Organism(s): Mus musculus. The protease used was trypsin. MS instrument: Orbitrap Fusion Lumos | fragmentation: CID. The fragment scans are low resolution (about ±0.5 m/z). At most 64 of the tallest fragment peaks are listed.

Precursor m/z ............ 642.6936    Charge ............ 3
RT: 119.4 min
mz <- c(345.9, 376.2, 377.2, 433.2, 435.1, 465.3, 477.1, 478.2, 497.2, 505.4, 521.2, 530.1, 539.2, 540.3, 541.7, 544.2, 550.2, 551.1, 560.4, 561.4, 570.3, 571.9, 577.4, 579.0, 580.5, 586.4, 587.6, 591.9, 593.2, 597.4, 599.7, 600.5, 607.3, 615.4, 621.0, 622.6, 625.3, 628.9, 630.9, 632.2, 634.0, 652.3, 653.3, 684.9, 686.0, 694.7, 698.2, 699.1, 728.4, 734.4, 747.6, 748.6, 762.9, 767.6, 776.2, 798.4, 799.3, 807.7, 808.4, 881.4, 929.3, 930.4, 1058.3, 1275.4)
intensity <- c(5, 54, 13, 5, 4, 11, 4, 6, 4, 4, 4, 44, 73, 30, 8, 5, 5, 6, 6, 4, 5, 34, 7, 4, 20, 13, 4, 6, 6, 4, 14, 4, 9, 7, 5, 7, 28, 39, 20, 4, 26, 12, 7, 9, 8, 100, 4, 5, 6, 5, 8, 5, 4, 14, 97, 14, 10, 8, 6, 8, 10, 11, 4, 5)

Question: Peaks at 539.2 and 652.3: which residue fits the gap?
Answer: The interval measures 113.1 and matches leucine or isoleucine (L/I), residue mass 113.1.

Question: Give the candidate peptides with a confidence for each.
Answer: [TMT6plex]-IVQDLMETDLYK[TMT6plex]
Certainty: secure, 99%
Alternatives: -

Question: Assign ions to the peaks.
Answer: 376.2: y_1 | 377.2: y_1 M+1 | 465.3: b_6^2 | 530.1: b_7^2 | 539.2: y_2 | 540.3: y_2 M+1 | 570.3: b_3 | 580.5: b_8^2 | 628.9: b_9-H2O^2 | 652.3: y_3 | 653.3: y_3 M+1 | 694.7: b_10^2 | 776.2: b_11^2 | 798.4: b_5

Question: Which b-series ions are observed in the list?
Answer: b3, b5, b6, b7, b8, b10 and b11.

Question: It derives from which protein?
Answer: Mitogen-activated protein kinase 1 (Mapk1, P63085), residues 101 to 112 (other genes whose proteins hold it: 2).